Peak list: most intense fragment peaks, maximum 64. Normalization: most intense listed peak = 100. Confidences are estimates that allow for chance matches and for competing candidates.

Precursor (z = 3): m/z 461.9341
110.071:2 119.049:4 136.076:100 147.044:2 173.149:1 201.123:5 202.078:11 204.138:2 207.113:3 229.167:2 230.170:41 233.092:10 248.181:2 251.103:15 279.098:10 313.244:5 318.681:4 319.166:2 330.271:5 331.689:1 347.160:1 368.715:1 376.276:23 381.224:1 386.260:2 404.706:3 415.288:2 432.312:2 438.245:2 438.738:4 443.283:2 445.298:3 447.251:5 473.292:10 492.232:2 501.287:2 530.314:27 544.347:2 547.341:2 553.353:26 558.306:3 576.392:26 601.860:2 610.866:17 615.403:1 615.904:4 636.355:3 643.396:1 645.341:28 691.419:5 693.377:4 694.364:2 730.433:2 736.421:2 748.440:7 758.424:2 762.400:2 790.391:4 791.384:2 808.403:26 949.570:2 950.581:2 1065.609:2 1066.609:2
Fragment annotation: 136.076: imm. Y; 230.170: whole tag; 645.341: internal DK[TMT6plex]GD; 530.314: internal DK[TMT6plex]G; 808.403: b5; 553.353: y6²⁺; 576.392: y3; 376.276: y1; 610.866: y7²⁺; 251.103: a2; 279.098: b2; 473.292: internal DK[TMT6plex]; 748.440: y5; 201.123: internal IS; 691.419: y4; 790.391: b5-H2O; 693.377: b4; 318.681: b3²⁺; 404.706: b5²⁺; 636.355: b3; 445.298: y2-H2O; 601.860: y7-H2O²⁺; 415.288: internal K[TMT6plex]G; 544.347: y6-H2O²⁺; 730.433: y5-H2O; 791.384: b5-NH3; 643.396: internal K[TMT6plex]GDI
Matches:
* YDK[TMT6plex]GDISK[TMT6plex] - confident
Elemental formula: C56[13C]8H104N12[15N]2O19
Explained intensity: 80%
Bond coverage: 6 of 7
Neutral mass: 1382.780 Da

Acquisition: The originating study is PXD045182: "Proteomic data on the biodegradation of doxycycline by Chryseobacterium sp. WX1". This one is from Chryseobacterium sp. P567. Experimental condition: strain: WX1; material: cells; time: 24 h; medium: doxycycline degradation medium. The protein sample was treated with trypsin for digestion. Precursors were fragmented using HCD; instrument: Orbitrap Exploris 480.